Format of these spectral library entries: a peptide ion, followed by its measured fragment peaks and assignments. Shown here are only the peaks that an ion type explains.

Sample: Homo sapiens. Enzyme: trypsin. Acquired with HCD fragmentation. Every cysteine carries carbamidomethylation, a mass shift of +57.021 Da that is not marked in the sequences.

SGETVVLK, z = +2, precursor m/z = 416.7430
<peaks>
* 102.056   44 = Imm-E
* 117.066   54 = a2
* 129.103   86 = y1-H2O
* 130.087   36 = y1-NH3
* 145.061   100 = b2
* 147.113   63 = y1
* 260.197   68 = y2
* 300.193   25 = TVV internal
* 359.265   39 = y3
* 458.334   25 = y4
* 559.383   87 = y5
* 688.425   51 = y6
* 745.447   61 = y7
</peaks>
Match confidence: 99%

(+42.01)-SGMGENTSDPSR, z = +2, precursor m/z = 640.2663
<peaks>
* 104.054   49 = Imm-M
* 161.075   5 = GM-CO internal
* 169.061   9 = b2-H2O
* 175.119   9 = y1
* 187.071   11 = b2
* 189.070   8 = GM internal
* 290.117   11 = a3
* 318.113   29 = b3
* 359.204   100 = y3
* 375.135   24 = b4
* 474.230   14 = y4
* 561.264   25 = y5
* 631.259   6 = precursor-H2O++
* 662.311   23 = y6
* 758.345   8 = y7-H2O
* 759.328   9 = y7-NH3
* 776.355   40 = y7
* 905.401   14 = y8
* 944.406   11 = y9-H2O
* 945.395   14 = y9-NH3
* 962.419   71 = y9
* 1133.445   8 = y11-NH3
</peaks>
Match confidence: 99%